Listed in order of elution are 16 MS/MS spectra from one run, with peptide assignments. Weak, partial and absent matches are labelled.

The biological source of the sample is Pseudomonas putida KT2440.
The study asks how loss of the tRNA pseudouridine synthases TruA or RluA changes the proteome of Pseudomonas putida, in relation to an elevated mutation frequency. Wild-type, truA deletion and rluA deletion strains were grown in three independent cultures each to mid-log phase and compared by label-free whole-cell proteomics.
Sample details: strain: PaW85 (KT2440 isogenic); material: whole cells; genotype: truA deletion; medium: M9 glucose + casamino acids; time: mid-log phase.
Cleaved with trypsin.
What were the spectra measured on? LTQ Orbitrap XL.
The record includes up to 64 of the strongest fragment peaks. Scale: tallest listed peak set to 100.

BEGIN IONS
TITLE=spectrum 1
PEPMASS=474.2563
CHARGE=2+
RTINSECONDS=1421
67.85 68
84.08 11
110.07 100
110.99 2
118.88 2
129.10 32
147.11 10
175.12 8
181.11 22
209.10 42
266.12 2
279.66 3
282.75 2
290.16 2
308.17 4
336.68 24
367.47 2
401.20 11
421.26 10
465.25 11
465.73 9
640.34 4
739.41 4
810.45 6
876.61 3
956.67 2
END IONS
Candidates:
1) HAVLHNQ(+0.98)K 90%
2) HAVLHN(+0.98)QK 5%
The doubt is over which residue is modified.
Precursor mass error: -0.4 ppm
Bond coverage: 7 of 7
Source protein: 2-oxoglutarate dehydrogenase E1 component (sucA, Q88FA9)
Precursor neutral mass: 946.498 Da
Fragment matches for the leading candidate: 147.11 is y_1 | 640.34 is y_5 | 739.41 is y_6 | 810.45 is y_7 | 209.10 is b_2 | 308.17 is b_3 | 421.26 is b_4 | 279.66 is b_5++ | 336.68 is b_6++ | 401.20 is b_7++ | 129.10 is y_1-H2O | 290.16 is b_3-H2O | 181.11 is a_2 | 465.25 is parent-H2O++ | 84.08 is Imm-K-NH3 | 110.07 is Imm-H

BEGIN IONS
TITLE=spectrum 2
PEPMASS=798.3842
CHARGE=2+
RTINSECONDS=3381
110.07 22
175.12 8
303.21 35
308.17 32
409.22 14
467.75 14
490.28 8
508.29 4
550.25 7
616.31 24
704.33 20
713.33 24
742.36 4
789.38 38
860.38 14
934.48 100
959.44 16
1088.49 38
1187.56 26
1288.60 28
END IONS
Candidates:
1) IGHTVEVQ(+0.98)DTPENR 95%
Precursor mass error: -3.0 ppm
Bond coverage: 8 of 13
Source protein: Large ribosomal subunit protein uL30 (rpmD, Q88QL7)
Precursor neutral mass: 1594.754 Da
Fragment matches: 175.12 is y_1 | 616.31 is y_5 | 860.38 is y_7 | 959.44 is y_8 | 1088.49 is y_9 | 1187.56 is y_10 | 1288.60 is y_11 | 713.33 is y_12++ | 308.17 is b_3 | 409.22 is b_4 | 508.29 is b_5 | 704.33 is y_12-H2O++ | 490.28 is b_5-H2O | 789.38 is parent-H2O++ | 110.07 is Imm-H

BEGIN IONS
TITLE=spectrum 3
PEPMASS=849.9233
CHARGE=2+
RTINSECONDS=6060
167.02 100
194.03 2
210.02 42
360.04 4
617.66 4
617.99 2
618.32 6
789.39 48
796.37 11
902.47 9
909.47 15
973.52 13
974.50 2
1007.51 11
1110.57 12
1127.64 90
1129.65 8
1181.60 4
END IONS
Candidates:
1) ATC(+57.02)LAAHALPPEYAGR isolated at M+1 90%
Bond coverage: 5 of 15
Source protein: Imidazolonepropionase (hutI, Q88CZ9)
Precursor neutral mass: 1697.832 Da (M+1 peak)
Fragment matches: 789.39 is y_7 | 902.47 is y_8 | 973.52 is y_9 | 1110.57 is y_10 | 1181.60 is y_11 | 796.37 is b_8 | 909.47 is b_9 | 618.32 is y_12-NH3++

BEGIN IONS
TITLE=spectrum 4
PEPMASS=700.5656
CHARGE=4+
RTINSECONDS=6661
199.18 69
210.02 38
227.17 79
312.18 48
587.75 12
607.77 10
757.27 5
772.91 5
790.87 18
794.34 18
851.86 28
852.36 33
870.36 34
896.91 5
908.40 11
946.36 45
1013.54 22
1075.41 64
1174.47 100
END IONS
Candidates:
1) C(+57.02)EPTPDGIIIDGGQMGGGEVHGHGDHR isolated at M+1 90%
Bond coverage: 7 of 26
Source protein: 3-phosphoshikimate 1-carboxyvinyltransferase (aroA, Q88M05)
Precursor neutral mass: 2798.233 Da (M+1 peak)
Fragment matches: 312.18 is y_2 | 607.77 is y_12++ | 794.34 is y_16++ | 851.86 is y_17++ | 908.40 is y_18++ | 757.27 is b_7 | 870.36 is b_8 | 852.36 is b_8-H2O

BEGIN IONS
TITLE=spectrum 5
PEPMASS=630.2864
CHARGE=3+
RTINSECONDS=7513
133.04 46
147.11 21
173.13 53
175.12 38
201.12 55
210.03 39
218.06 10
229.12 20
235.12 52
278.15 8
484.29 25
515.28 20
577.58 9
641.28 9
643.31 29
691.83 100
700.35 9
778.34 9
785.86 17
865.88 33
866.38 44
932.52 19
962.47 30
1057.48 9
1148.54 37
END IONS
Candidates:
1) GVC(+57.02)GMPHWALHEYSSR isolated at M+2 99%
Bond coverage: 9 of 15
Source protein: HTH-type transcriptional regulator MetR (metR-I, Q88NZ0)
Precursor neutral mass: 1887.837 Da (M+2 peak)
Fragment matches: 175.12 is y_1 | 641.28 is y_5 | 778.34 is y_6 | 962.47 is y_8 | 1148.54 is y_9 | 643.31 is y_10++ | 691.83 is y_11++ | 785.86 is y_13++ | 865.88 is y_14++ | 577.58 is y_14+++ | 218.06 is internal C(+57.02)G | 235.12 is internal PH | 133.04 is Imm-C(cam) | 866.38 is y_14++ isotope

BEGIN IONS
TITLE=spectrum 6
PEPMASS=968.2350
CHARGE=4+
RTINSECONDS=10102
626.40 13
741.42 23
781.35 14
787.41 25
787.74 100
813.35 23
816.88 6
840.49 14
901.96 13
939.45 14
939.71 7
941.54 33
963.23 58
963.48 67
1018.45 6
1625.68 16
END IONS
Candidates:
1) LPYQVQHDEHDAQAC(+57.02)LEVIKADEVHTVDIAPAVR isolated at M+3 60%
2) none of these 40%
Precursor neutral mass: 3868.911 Da (M+3 peak)
Fragment matches: 626.40 is y_6 | 741.42 is y_7 | 840.49 is y_8 | 941.54 is y_9 | 781.35 is b_13++ | 963.23 is parent-NH3++++ | 963.48 is parent-NH3++++ isotope

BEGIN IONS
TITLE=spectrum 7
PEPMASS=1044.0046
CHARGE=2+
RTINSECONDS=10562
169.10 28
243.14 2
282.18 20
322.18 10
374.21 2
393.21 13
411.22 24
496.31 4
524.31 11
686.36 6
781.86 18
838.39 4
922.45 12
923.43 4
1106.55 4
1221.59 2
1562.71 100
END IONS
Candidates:
1) ELPALPEDDFSEAAQVAQR isolated at M+1 90%
Bond coverage: 6 of 18
Source protein: serine O-acetyltransferase (cysE, Q88PL0)
Precursor neutral mass: 2085.995 Da (M+1 peak)
Fragment matches: 374.21 is y_3 | 1106.55 is y_10 | 1221.59 is y_11 | 1562.71 is y_14 | 781.86 is y_14++ | 838.39 is y_15++ | 922.45 is y_17++ | 243.14 is b_2 | 411.22 is b_4 | 524.31 is b_5 | 322.18 is b_3-H2O | 393.21 is b_4-H2O | 496.31 is a_5 | 169.10 is internal PA | 282.18 is internal LPA

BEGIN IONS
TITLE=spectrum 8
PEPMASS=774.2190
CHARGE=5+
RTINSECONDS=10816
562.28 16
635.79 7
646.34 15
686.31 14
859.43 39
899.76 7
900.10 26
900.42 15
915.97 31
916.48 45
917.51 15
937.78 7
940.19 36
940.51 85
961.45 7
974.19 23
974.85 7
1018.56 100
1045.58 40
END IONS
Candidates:
1) AQTETSITLTPGKHTLQLILGDQYHVPFKPSVESK isolated at M+3 45%
2) AQTETTLTLTPGKHTLQLVLGDQYHVPFKPSVESK isolated at M+3 15%
3) none of these 40%
Different peptides fit this precursor.
Precursor neutral mass: 3866.059 Da (M+3 peak)
Fragment matches for the leading candidate: 646.34 is y_6 | 1018.56 is y_9 | 859.43 is y_15++ | 915.97 is y_16++ | 940.19 is y_25+++ | 916.48 is b_25+++

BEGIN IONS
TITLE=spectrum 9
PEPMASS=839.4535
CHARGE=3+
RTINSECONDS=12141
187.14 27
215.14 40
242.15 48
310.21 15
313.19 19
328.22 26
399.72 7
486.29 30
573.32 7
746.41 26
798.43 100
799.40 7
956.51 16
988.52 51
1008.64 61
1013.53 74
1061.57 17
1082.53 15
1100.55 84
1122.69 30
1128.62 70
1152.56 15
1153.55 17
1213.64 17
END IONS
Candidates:
1) LTLAGVTGNSFIQLSGGTPQSPELK isolated at M+1 90%
Bond coverage: 10 of 24
Source protein: Mce/MlaD domain-containing protein (PP_0140, Q88RI9)
Precursor neutral mass: 2515.339 Da (M+1 peak)
Fragment matches: 486.29 is y_4 | 573.32 is y_5 | 798.43 is y_7 | 399.72 is y_7++ | 956.51 is y_9 | 1013.53 is y_10 | 1100.55 is y_11 | 1213.64 is y_12 | 215.14 is b_2 | 328.22 is b_3 | 1061.57 is b_11 | 1082.53 is y_11-H2O | 310.21 is b_3-H2O | 187.14 is a_2 | 242.15 is internal IQ

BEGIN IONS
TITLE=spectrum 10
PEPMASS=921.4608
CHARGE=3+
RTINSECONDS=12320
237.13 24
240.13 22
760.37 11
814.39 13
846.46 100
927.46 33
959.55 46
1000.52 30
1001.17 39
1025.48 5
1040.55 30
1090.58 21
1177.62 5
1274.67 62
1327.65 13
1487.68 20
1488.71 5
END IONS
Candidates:
1) SRAPDTWILTADC(+57.02)PSMLGTVDVVTR isolated at M+1 90%
Bond coverage: 9 of 24
Source protein: Formyltetrahydrofolate deformylase (purU-I, Q88R07)
Precursor neutral mass: 2761.361 Da (M+1 peak)
Fragment matches: 846.46 is y_8 | 959.55 is y_9 | 1090.58 is y_10 | 1177.62 is y_11 | 1274.67 is y_12 | 814.39 is b_7 | 927.46 is b_8 | 1040.55 is b_9 | 1327.65 is b_12 | 1487.68 is b_13

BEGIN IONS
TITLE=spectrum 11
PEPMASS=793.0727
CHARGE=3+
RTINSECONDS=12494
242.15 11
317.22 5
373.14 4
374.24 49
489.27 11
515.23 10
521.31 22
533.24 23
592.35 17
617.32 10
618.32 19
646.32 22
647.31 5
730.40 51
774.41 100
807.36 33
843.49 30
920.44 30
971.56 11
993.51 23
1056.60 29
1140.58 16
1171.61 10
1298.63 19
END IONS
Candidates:
1) QDHTDPLLQEDLQILQDQVK isolated at M+1 90%
Bond coverage: 8 of 19
Source protein: histidine kinase (PP_0887, Q88PG3)
Precursor neutral mass: 2376.196 Da (M+1 peak)
Fragment matches: 374.24 is y_3 | 489.27 is y_4 | 617.32 is y_5 | 730.40 is y_6 | 843.49 is y_7 | 971.56 is y_8 | 807.36 is b_7 | 920.44 is b_8 | 242.15 is internal LQ | 373.14 is internal QED

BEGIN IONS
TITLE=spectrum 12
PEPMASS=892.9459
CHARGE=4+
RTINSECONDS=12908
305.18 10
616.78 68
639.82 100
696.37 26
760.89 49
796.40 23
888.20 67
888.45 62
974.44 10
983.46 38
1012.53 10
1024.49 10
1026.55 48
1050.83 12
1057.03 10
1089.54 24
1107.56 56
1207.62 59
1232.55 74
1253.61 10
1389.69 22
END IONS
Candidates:
1) ADRADLVATLHDLEAGDDSIVFETHTQEVLASK isolated at M+2 90%
Bond coverage: 9 of 32
Source protein: DNA-binding transcriptional repressor PaaX(Phenylacetyl-CoA) (paaX, Q88HR7)
Precursor neutral mass: 3567.754 Da (M+2 peak)
Fragment matches: 305.18 is y_3 | 1012.53 is y_9 | 1389.69 is y_12 | 1026.55 is b_10 | 639.82 is b_12++ | 696.37 is b_13++ | 760.89 is b_14++ | 796.40 is b_15++ | 983.46 is b_19++ | 1089.54 is b_21++ | 974.44 is b_19-H2O++ | 888.20 is parent-NH3++++ | 888.45 is parent-NH3++++ isotope

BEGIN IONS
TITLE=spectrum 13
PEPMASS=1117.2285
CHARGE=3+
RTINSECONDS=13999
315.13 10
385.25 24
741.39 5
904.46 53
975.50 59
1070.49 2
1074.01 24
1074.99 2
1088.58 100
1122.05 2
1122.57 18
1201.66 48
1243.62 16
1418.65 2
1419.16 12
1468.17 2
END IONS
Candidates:
1) VSMLDANDQLRSPEEYANLILAYNNGAPLR isolated at M+2 60%
2) none of these 40%
Precursor neutral mass: 3348.664 Da (M+2 peak)
Fragment matches: 385.25 is y_3 | 741.39 is y_7 | 904.46 is y_8 | 975.50 is y_9 | 1088.58 is y_10 | 1201.66 is y_11 | 1243.62 is b_11 | 1074.01 is b_19++ | 1122.57 is y_20-NH3++ | 1070.49 is b_10-NH3

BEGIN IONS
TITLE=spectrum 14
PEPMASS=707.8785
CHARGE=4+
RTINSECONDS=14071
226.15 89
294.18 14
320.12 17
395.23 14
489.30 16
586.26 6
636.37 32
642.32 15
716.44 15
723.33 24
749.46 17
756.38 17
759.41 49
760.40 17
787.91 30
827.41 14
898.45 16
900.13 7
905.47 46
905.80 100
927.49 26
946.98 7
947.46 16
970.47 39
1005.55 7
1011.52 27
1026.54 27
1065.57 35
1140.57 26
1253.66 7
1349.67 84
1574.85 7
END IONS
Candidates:
1) LN(+0.98)GYLHAVAALEPKPDSDWLQLTFK isolated at M+1 90%
Bond coverage: 9 of 24
Source protein: Response regulator (PP_5324, Q88C59)
Precursor neutral mass: 2827.485 Da (M+1 peak)
Fragment matches: 294.18 is y_2 | 395.23 is y_3 | 636.37 is y_5 | 749.46 is y_6 | 1349.67 is y_11 | 1574.85 is y_13 | 787.91 is y_13++ | 905.47 is y_24+++ | 1011.52 is b_10 | 1253.66 is b_12 | 946.98 is b_18++

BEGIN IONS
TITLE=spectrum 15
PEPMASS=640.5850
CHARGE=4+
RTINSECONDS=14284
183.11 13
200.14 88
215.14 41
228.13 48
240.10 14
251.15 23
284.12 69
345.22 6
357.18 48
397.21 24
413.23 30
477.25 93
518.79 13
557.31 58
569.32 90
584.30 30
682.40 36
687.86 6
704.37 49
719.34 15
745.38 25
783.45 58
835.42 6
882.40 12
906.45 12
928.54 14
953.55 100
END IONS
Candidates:
1) DLDQLIEQINNSGYGLTLGVHTR isolated at M+3 85%
2) none of these 15%
Bond coverage: 6 of 22
Source protein: Bifunctional protein PutA (putA_1, A0A379KGT4)
Precursor neutral mass: 2558.311 Da (M+3 peak)
Fragment matches: 413.23 is y_3 | 569.32 is y_5 | 682.40 is y_6 | 783.45 is y_7 | 953.55 is y_9 | 687.86 is y_13++ | 357.18 is internal LDQ

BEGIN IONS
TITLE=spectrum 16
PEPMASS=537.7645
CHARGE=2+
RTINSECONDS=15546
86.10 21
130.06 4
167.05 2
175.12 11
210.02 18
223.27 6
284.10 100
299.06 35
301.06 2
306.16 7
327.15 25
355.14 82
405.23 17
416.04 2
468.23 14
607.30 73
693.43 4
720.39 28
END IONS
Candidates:
1) WN(-17.03)ALAMVMR 70%
2) none of these 30%
Precursor neutral mass: 1073.514 Da
Fragment matches: 175.12 is y_1 | 306.16 is y_2 | 405.23 is y_3 | 607.30 is y_5 | 720.39 is y_6 | 284.10 is b_2 | 355.14 is b_3 | 468.23 is b_4 | 327.15 is a_3 | 86.10 is Imm-L/I